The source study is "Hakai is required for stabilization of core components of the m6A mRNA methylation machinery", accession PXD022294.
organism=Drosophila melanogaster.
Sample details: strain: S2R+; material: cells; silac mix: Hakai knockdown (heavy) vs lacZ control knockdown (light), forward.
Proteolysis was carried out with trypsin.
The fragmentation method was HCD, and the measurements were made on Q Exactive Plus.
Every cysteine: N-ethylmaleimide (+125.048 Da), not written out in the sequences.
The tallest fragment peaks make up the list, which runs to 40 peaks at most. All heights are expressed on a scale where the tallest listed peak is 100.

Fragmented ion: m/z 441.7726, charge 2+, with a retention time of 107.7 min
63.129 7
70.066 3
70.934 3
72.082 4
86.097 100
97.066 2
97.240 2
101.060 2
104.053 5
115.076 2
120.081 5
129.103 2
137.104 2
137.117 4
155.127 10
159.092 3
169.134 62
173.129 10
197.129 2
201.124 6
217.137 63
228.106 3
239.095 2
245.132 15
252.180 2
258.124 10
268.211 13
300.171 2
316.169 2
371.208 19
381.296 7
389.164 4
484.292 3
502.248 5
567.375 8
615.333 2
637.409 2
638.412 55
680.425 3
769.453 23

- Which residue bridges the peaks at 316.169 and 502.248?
  It works out to 186.079, which fits tryptophan (W) (residue mass 186.079).

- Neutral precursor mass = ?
  It is 881.531 Da, since (m/z − 1.00728) × 2 gives that value.

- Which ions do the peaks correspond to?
  y1+ 155.127, y2+ 268.211, y3+ 381.296, y4+ 567.375, y5+ 638.412, y6+ 769.453, b2+ 245.132, b3+ 316.169, b4+ 502.248, b5+ 615.333, y1-H2O+ 137.117, a2+ 217.137, int AW 258.124, int WL 300.171, int AWL 371.208, int MAW 389.164, int AWLI 484.292, imm. L/I 86.097, imm. M 104.053, imm. W 159.092

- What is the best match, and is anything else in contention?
  LMAWLIK[Label:13C(6)15N(2)]
Match probability: 0.99